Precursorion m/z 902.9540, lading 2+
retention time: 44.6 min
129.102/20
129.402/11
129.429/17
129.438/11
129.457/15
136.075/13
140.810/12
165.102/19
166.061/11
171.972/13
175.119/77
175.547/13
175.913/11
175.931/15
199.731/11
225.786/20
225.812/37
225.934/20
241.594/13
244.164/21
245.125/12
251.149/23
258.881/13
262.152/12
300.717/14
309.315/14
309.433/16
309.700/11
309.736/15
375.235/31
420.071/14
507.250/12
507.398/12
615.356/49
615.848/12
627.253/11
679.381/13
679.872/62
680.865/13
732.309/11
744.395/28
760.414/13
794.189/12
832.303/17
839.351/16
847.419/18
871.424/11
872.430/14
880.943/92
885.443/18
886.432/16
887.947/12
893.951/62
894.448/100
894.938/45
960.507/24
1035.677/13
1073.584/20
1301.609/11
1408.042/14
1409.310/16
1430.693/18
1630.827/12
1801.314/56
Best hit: TSEEERISLQQELSR (firm)
Modified residues: none | Theoretical neutral mass: 1803.8963 Da | Mass error: -1.6 ppm | Protein's organism: Homo sapiens | Neutral mass: 1803.893 Da
Assignments:
* 175.12 = y1
* 245.13 = y2-NH3
* 262.15 = y2
* 375.24 = y3
* 615.36 = y10++
* 679.87 = y11++
* 732.31 = b6
* 744.40 = y12++
* 893.95 = precursor-H2O++
* 894.45 = precursor-NH3++
* 960.51 = y8
* 1073.58 = y9
* 1301.61 = b11
* 1430.69 = b12

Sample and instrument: Biological source: Homo sapiens. Sample details: strain: HEK293; material: cell lysate; extract: GFP-Trap affinity pull-down. Enzyme used for proteolysis: trypsin. Spectra were recorded on Q Exactive HF-X using HCD fragmentation.